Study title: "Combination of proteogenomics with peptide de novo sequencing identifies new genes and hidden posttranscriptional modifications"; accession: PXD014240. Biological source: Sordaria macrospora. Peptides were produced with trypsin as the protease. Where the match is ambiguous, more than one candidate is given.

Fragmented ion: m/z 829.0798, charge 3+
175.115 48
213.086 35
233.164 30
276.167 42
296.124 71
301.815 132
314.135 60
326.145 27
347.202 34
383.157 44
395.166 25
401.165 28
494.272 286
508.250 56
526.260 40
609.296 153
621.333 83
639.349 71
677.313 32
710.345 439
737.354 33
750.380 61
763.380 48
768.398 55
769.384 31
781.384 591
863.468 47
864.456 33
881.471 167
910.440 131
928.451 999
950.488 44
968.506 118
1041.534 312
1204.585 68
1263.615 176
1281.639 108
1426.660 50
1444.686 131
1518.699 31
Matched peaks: 276.167 [y(2)]; 347.202 [y(3)]; 494.272 [y(4)]; 609.296 [y(5)]; 710.345 [y(6)]; 781.384 [y(7)]; 928.451 [y(8)]; 1041.534 [y(9)]; 1204.585 [y(10)]; 326.145 [b(5)]; 526.260 [b(7)]; 639.349 [b(8)]; 768.398 [b(9)]; 881.471 [b(10)]; 968.506 [b(11)]; 1281.639 [b(14)]; 1444.686 [b(15)]; 763.380 [y(7)-H2O]; 910.440 [y(8)-H2O]; 395.166 [b(6)-H2O]; 508.250 [b(7)-H2O]; 621.333 [b(8)-H2O]; 750.380 [b(9)-H2O]; 863.468 [b(10)-H2O]; 950.488 [b(11)-H2O]; 1263.615 [b(14)-H2O]; 1426.660 [b(15)-H2O]; 213.086 [int. PD]; 296.124 [int. PDT-H2O]; 314.135 [int. PDT]; 401.165 [int. SPDT]; 737.354 [int. PDTYLF]
What it could be:
  GGGPGSLIEISPDTYLFATDFATR (prob. 99%)
PTMs: none | Formula: C112H169N27O37 | Monoisotopic mass: 2484.2173 Da | Protein match: Protein arginine methyltransferase NDUFAF7 (SMACR_02243, A0A8S8ZHP6) | Residues: 387-410 | Organism: Sordaria macrospora